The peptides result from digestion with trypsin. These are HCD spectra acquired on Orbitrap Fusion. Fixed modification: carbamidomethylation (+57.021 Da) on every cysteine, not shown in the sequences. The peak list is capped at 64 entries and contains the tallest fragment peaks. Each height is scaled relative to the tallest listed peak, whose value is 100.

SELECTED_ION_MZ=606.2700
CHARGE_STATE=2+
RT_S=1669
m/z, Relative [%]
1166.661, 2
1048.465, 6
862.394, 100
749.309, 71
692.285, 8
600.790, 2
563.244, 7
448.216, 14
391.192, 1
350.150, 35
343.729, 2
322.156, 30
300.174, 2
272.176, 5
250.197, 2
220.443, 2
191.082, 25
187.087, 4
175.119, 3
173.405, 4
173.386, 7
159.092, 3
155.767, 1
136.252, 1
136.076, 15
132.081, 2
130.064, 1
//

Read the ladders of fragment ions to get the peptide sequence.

Neutral precursor mass: 1210.525 Da, from m/z 606.2700 at charge 2+.

y series read C-terminus first; origin at water plus a proton (19.018):
y1 175.119: +156.101 = R
y3 391.192: +216.073 = tentatively D + T, or E + S, order unknown
y4 448.216: +57.024 = G
y5 563.244: +115.028 = D
y6 692.285: +129.041 = E
y7 749.309: +57.024 = G
y8 862.394: +113.085 = L/I
y9 1048.465: +186.071 = W
Last y ion to whole peptide (MH+): 163.07 = Y

So far the sequence reads YWLGEDG[216.073]R, with masses in place of the unread parts. I and L are not distinguished.

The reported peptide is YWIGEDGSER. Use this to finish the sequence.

216.073 Da is SE, whose residues add up to 216.075.
Total: 1210.525 Da calculated, 1210.525 Da from the precursor.

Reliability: 0.99
Labelled peaks: immonium Y (136.08); immonium W (159.09); y1 (175.12); int(WI-CO) (272.18); int(WI) (300.17); a2 (322.16); b2 (350.15); y3 (391.19); y4 (448.22); y5 (563.24); y6 (692.29); y7 (749.31); y8 (862.39); y9 (1048.47)